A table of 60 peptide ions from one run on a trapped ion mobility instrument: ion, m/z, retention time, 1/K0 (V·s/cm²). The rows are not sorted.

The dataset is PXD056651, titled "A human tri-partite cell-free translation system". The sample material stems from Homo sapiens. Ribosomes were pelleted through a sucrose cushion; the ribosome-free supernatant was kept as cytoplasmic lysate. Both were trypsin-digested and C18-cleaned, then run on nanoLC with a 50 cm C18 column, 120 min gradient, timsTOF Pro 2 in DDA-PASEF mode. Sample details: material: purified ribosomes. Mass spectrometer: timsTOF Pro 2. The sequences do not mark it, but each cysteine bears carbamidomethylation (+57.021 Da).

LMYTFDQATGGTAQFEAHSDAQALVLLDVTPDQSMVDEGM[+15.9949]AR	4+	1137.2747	103.9	1.232
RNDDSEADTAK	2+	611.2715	6.2	0.890
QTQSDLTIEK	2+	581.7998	27.4	0.897
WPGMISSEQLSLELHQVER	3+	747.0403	89.8	0.988
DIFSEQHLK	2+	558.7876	43.0	0.894
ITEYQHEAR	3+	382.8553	10.8	0.697
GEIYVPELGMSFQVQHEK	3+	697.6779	83.7	0.995
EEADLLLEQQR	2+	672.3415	55.1	0.954
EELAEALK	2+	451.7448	39.1	0.830
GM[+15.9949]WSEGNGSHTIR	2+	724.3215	20.0	1.023
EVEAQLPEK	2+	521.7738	31.1	0.835
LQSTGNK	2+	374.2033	3.5	0.707
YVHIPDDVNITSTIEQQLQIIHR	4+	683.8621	101.3	0.924
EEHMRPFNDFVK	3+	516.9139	46.1	0.814
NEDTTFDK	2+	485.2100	15.1	0.804
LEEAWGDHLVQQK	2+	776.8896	47.9	1.043
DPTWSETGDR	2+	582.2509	28.7	0.869
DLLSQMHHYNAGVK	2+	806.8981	51.4	1.084
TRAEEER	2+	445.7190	1.3	0.767
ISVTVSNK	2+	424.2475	25.0	0.738
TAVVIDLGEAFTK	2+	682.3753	88.2	0.955
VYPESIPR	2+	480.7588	37.8	0.787
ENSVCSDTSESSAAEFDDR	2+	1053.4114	37.6	1.134
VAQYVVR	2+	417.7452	25.0	0.752
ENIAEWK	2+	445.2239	36.0	0.760
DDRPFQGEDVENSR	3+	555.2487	30.1	0.808
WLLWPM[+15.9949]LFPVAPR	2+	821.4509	105.4	1.039
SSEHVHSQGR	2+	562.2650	0.5	0.829
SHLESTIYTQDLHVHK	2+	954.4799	37.7	1.191
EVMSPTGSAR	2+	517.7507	19.4	0.805
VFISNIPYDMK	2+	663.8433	76.2	0.960
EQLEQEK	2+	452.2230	9.9	0.779
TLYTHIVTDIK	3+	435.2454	54.7	0.809
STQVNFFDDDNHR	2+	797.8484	45.6	1.019
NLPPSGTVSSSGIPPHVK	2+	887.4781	47.6	1.184
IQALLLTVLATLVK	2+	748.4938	106.2	1.034
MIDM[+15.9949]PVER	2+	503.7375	27.2	0.817
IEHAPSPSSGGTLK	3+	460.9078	21.0	0.797
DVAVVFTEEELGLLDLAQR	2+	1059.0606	105.2	1.204
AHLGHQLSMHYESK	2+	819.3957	20.2	1.070
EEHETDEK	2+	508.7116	0.1	0.802
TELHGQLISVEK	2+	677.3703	41.2	0.976
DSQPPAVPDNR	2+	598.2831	24.8	0.873
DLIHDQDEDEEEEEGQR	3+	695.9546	32.0	0.870
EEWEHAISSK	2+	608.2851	30.6	0.890
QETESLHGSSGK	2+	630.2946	8.9	0.934
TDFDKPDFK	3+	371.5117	34.2	0.699
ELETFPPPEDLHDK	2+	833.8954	55.1	1.040
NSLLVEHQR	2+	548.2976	19.9	0.880
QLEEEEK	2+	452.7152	9.9	0.803
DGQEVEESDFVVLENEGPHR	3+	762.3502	68.9	0.958
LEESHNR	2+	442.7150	4.2	0.780
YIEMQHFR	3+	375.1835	35.3	0.709
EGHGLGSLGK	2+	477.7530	18.2	0.820
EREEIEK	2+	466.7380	8.8	0.807
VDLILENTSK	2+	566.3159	56.5	0.871
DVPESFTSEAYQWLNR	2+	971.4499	100.4	1.110
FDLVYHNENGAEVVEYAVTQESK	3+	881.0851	81.7	1.111
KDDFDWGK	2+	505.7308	32.1	0.821
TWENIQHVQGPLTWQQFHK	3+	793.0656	71.0	1.029